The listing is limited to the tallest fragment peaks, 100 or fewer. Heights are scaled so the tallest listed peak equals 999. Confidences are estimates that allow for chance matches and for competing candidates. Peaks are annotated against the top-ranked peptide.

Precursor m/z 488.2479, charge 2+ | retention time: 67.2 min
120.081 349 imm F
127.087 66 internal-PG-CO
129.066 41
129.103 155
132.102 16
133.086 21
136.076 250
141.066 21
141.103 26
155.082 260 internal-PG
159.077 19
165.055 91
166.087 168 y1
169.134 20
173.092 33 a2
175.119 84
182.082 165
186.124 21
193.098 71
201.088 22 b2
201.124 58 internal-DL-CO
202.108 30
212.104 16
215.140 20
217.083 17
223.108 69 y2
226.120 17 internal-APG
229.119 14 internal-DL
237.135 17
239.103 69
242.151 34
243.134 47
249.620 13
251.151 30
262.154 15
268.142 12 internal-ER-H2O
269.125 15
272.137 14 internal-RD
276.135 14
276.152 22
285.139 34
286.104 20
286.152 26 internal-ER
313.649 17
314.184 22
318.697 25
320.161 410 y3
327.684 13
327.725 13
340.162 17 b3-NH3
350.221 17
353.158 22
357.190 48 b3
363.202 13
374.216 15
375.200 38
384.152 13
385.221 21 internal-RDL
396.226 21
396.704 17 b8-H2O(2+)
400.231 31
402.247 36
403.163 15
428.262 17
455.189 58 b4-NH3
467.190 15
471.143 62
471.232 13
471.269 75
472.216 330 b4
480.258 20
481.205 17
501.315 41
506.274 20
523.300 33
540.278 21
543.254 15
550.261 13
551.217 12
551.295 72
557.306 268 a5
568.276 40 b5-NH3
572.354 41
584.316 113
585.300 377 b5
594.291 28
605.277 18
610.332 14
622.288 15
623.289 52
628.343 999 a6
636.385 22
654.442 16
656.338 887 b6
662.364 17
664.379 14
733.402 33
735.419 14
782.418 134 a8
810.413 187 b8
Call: AERDLAPGF
How sure: 0.99
Not ruled out: none close
Modified residues: none
Error: -0.9 ppm
Share of listed intensity explained: 66%
Protein: Chondroitin sulfate synthase 2 (CHPF, Q8IZ52)
Protein positions: 517-525
Organism: Homo sapiens

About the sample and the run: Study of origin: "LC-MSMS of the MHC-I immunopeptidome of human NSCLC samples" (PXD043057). Organism of origin: Homo sapiens. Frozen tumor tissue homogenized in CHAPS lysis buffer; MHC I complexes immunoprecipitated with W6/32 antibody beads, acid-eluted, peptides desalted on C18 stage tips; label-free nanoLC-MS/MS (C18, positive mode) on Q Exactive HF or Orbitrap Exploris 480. Sample details: material: lung tumor tissue; clinical group: non-small cell lung carcinoma; extract: MHC class I immunoprecipitation (W6/32), eluted peptides. Was there a digestion step? No, the peptides were measured without protease treatment.